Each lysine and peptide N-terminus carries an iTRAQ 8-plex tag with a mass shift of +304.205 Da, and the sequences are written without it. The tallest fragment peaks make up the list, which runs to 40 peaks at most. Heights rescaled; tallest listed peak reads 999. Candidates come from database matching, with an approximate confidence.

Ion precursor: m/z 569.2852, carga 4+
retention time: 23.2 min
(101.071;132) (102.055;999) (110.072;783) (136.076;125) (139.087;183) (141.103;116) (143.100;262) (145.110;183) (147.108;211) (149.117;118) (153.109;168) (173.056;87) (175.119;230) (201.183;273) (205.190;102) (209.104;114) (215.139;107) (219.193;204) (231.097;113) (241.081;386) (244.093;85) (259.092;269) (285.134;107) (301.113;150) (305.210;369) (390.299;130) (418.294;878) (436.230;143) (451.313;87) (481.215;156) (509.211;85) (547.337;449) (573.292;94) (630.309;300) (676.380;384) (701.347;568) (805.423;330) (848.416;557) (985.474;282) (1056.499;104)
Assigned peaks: y1 +R = 175.119, y3 +NF = 436.230, y4 +H = 573.292, y5 +G = 630.309, y6 +A = 701.347, y7 +F = 848.416, y8 +H = 985.474, b1 +I = 418.294, b2 +E = 547.337, b3 +E = 676.380, b4 +E = 805.423, a1 = 390.299, internal GD = 173.056, internal AH = 209.104, internal EE-CO = 231.097, internal EE-H2O = 241.081, internal DQ = 244.093, internal EE = 259.092, internal HF = 285.134, internal GDQ = 301.113, immonium Q = 101.071, immonium E = 102.055, immonium H = 110.072, tag ion = 305.210
Proposed peptide: IEEELGDQAHFAGHNFR
Chance of being right: 99%
Alternative assignments: none
PTMs: only the fixed ones; Theoretical neutral mass: 2273.1132 Da; Cleavages seen: 11 of 16; Residues the ladder does not order: L5-A9, N15-F16

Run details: The sample was taken from Acanthochromis polyacanthus. Experimental condition: material: whole brain; time: juvenile, 5 weeks old; extract: protein, tryptic peptides, SCX fractionated; mixed channels: control and elevated CO2 (short-term, long-term, inter-generational) for sensitive and tolerant parental phenotypes. The digest was prepared with trypsin. The experiment used Q Exactive HF as its mass spectrometer.